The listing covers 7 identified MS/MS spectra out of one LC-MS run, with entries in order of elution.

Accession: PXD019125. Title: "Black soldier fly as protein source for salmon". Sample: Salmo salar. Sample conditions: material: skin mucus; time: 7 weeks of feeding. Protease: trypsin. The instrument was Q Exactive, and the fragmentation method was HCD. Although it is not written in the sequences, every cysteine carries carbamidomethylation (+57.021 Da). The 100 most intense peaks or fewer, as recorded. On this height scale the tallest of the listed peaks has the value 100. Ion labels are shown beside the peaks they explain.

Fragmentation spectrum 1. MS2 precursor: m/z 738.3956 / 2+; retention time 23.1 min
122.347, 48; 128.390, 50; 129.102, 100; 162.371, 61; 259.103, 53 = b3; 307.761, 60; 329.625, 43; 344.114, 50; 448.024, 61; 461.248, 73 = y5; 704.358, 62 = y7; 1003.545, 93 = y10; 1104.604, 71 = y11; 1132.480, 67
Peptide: SGNITSLVKDGSAAR
Match confidence: probable
Other possibilities: none in contention
Chemical formula: C60H106N20O23
Calculated monoisotopic mass: 1474.7740 Da
Bond coverage: 5 of 14
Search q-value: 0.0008

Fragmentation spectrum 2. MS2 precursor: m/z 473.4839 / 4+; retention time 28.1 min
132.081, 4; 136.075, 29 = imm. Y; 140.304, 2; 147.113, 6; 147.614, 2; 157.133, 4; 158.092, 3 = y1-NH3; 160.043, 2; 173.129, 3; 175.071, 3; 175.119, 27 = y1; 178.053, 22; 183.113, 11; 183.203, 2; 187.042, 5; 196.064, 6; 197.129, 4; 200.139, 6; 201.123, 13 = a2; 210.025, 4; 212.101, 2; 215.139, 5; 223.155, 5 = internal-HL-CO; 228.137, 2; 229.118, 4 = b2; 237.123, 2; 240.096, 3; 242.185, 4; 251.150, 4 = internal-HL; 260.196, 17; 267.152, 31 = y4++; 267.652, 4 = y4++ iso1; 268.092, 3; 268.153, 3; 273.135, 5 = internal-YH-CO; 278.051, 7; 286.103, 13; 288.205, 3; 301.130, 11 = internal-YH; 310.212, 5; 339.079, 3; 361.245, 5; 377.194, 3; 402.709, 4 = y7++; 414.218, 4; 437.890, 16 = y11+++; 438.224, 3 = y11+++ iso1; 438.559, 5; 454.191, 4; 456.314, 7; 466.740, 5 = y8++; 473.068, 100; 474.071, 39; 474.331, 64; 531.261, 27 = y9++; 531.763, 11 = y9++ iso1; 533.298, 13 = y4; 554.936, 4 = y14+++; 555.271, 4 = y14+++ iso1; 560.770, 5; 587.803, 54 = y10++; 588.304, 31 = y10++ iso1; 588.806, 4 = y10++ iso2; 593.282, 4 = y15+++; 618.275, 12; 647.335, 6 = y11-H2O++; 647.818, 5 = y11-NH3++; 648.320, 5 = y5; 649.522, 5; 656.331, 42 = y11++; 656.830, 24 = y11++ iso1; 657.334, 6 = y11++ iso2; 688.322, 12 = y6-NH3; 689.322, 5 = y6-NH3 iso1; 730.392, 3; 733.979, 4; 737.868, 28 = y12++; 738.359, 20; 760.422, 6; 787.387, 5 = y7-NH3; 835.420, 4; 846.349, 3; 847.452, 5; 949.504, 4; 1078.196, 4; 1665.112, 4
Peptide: IDSTYHLEQVGDAMRR
Match confidence: confident
Other possibilities: none in contention
Chemical formula: C79H127N25O27S
Calculated monoisotopic mass: 1889.9054 Da
Bond coverage: 11 of 15
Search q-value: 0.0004

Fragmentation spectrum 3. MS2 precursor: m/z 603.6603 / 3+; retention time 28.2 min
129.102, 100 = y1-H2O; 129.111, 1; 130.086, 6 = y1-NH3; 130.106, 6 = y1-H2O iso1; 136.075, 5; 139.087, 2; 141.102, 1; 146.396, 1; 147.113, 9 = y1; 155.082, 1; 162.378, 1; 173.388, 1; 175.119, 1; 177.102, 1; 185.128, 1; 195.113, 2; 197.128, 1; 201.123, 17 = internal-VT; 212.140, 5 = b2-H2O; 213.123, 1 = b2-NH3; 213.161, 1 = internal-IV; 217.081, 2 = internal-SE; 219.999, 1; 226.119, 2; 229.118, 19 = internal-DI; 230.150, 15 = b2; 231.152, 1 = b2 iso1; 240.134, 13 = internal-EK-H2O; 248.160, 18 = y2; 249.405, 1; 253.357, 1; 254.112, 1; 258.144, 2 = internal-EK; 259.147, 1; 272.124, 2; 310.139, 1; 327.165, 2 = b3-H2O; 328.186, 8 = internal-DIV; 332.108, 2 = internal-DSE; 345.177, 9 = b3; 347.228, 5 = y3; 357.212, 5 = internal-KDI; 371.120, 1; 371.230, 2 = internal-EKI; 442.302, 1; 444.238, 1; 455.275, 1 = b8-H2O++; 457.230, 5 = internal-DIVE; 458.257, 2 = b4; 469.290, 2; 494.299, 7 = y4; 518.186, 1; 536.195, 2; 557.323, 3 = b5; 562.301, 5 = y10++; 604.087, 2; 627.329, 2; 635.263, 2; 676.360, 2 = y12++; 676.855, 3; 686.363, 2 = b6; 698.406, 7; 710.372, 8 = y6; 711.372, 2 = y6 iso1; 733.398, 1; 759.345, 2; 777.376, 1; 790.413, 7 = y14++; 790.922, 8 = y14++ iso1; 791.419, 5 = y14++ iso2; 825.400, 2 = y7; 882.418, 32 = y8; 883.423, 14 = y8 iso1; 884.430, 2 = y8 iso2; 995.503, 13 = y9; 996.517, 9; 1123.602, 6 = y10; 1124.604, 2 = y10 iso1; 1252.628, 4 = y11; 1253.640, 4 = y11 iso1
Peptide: TKDIVEKIGDSEFVTK
Match confidence: confident
Other possibilities: none in contention
Chemical formula: C80H133N19O28
Calculated monoisotopic mass: 1807.9567 Da
Bond coverage: 13 of 15
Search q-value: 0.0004

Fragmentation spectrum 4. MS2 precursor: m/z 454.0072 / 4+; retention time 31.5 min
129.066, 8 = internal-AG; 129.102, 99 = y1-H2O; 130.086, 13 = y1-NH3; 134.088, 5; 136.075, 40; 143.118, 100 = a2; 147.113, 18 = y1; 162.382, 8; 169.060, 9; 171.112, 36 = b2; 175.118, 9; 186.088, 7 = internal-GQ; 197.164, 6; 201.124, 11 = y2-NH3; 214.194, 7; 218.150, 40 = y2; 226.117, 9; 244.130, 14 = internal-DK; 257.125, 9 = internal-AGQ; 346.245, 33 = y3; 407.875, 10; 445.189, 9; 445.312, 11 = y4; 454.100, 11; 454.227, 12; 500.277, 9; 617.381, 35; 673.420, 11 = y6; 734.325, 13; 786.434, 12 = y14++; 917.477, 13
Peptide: AVAGQLDKLDEDLVKAK
Match confidence: confident
Other possibilities: none in contention
Chemical formula: C79H137N21O27
Calculated monoisotopic mass: 1811.9993 Da
Bond coverage: 7 of 16
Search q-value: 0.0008

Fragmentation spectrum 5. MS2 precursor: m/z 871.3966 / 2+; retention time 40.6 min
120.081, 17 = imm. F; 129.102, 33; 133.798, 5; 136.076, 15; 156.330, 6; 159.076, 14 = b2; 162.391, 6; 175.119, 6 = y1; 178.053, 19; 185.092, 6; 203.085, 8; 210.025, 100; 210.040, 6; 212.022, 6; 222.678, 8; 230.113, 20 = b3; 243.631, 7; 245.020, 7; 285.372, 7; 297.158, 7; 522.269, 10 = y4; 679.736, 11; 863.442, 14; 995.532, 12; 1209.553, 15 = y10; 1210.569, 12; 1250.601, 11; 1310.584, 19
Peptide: SAAMATGCEVELEFAR
Match confidence: probable
Other possibilities: none in contention
Chemical formula: C72H116N20O26S2
Calculated monoisotopic mass: 1740.7811 Da
Bond coverage: 5 of 15
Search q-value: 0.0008

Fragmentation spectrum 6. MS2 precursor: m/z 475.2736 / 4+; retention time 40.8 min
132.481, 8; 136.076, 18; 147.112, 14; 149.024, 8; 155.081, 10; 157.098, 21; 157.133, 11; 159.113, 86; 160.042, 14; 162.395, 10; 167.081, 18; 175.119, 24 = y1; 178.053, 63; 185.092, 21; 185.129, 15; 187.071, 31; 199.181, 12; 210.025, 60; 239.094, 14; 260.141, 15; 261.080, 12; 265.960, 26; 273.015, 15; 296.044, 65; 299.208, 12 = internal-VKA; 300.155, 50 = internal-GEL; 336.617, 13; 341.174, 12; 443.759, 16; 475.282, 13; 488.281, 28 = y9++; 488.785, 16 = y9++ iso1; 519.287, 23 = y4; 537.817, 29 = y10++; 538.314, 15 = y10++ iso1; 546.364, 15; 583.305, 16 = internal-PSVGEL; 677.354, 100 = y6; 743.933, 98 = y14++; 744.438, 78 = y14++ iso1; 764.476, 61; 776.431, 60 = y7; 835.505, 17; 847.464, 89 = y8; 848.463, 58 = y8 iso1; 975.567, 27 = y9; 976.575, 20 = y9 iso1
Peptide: AGPSVGELIVKAVSASKER
Match confidence: probable
Other possibilities: none in contention
Chemical formula: C82H144N24O27
Calculated monoisotopic mass: 1897.0633 Da
Bond coverage: 8 of 18
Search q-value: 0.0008

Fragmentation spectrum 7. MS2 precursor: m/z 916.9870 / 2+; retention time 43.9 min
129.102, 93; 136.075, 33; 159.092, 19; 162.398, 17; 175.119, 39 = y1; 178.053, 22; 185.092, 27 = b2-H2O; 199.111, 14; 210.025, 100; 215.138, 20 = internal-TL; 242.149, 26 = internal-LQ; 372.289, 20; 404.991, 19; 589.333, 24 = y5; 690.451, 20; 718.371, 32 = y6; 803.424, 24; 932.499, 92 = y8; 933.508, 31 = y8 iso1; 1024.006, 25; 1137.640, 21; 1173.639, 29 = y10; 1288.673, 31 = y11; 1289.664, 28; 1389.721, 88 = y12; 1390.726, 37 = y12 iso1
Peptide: TTLQTDQLTIELTAER
Match confidence: probable
Other possibilities: none in contention
Chemical formula: C77H133N21O30
Calculated monoisotopic mass: 1831.9527 Da
Bond coverage: 7 of 15
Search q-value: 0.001